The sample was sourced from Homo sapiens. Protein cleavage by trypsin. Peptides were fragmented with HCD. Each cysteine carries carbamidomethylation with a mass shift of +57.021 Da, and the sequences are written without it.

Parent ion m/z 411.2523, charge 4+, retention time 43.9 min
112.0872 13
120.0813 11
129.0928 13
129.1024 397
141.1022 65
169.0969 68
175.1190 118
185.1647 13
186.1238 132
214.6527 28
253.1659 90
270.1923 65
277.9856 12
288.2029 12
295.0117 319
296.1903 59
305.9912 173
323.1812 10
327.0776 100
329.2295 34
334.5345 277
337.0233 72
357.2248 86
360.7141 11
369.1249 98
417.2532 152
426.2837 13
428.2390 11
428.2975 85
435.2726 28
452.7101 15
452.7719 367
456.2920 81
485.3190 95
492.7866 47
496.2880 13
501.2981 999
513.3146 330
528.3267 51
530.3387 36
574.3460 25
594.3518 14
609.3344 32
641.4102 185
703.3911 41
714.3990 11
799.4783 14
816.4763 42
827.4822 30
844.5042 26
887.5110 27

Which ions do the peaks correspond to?
112.0872 (imm(R-17)), 120.0813 (imm(F)), 141.1022 (int(PA-28)), 169.0969 (int(PA)), 175.1190 (y1), 186.1238 (int(GK)), 253.1659 (b2-17), 270.1923 (b2), 288.2029 (y2), 296.1903 (y4^2), 329.2295 (a3), 334.5345 (y8^3), 357.2248 (b3), 360.7141 (y5^2), 417.2532 (y6^2), 428.2975 (a4), 435.2726 (y3), 452.7719 (y7^2), 456.2920 (b4), 485.3190 (a5), 492.7866 (y8-17^2), 496.2880 (b5-17), 501.2981 (y8^2), 513.3146 (b5), 574.3460 (y4-17), 641.4102 (b6), 703.3911 (y5-17), 816.4763 (y6-17), 887.5110 (y7-17)

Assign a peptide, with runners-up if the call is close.
IRSVGKPALERFLR - confident

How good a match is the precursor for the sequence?
The error is -2.3 ppm relative to the theoretical m/z of 411.2532.